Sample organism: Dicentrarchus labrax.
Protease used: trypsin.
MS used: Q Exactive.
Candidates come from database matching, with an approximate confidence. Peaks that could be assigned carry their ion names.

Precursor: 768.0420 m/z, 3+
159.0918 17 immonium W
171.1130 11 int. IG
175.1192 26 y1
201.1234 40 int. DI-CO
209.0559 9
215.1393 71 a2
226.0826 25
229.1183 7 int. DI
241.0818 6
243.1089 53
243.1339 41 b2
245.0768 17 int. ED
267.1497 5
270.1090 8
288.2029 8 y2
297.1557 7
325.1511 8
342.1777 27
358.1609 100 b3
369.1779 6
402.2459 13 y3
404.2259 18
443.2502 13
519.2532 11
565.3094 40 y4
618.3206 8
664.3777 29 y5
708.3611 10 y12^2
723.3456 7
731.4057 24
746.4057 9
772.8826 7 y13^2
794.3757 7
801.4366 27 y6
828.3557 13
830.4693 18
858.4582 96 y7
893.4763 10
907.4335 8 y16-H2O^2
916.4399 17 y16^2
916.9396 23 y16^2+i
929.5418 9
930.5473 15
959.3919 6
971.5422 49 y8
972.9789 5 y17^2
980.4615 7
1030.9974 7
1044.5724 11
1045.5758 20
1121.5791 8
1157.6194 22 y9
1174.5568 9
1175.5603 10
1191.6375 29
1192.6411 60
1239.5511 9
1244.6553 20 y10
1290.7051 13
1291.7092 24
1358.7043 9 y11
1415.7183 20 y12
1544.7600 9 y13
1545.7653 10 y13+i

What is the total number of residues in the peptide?
The peptide is 20 residues long.

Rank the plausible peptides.
#1 LEDIGTEEGNSWLGHVYNLR: 0.99

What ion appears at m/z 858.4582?
You are looking at y7 at m/z 858.4582, which corresponds to the last 7 residues (GHVYNLR), charge 1+.